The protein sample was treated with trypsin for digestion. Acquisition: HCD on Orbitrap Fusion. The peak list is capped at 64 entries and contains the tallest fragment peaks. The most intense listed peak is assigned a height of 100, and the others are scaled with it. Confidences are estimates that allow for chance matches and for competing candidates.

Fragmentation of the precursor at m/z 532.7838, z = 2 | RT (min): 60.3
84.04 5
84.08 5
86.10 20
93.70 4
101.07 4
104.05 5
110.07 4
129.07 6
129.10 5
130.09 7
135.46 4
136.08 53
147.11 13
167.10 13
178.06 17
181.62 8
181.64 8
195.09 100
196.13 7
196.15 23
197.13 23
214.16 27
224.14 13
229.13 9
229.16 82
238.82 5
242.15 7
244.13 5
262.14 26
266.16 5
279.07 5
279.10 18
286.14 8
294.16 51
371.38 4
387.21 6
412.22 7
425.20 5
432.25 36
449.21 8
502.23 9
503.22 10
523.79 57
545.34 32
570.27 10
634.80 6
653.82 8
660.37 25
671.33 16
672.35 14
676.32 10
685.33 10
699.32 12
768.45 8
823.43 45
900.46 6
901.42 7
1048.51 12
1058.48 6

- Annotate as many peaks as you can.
  147.11 y1 +K, 262.14 y2 +D, 432.25 y4 +GI, 545.34 y5 +I, 660.37 y6 +D, 823.43 y7 +Y, 412.22 y7(2+), 242.15 b2 +QI, 129.10 y1-18, 130.09 y1-17, 224.14 b2-18, 387.21 b3-18, 502.23 b4-18, 503.22 b4-17, 672.35 b6-18, 900.46 b8-18, 101.07 a1, 214.16 a2, 523.79 parent-18(2+), 279.10 int YD, 286.14 int DIG, 449.21 int YDIG, 84.04 imm(Q-17), 84.08 imm(K-17), 86.10 imm(L/I), 136.08 imm(Y)

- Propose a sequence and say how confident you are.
  1. QIYDIGIDK | 99%

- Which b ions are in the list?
  b2.

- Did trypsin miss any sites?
  Missed cleavages: none.

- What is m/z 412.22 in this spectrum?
  The signal at m/z 412.22 corresponds to y7(2+), namely the last 7 residues (YDIGIDK), charge 2+.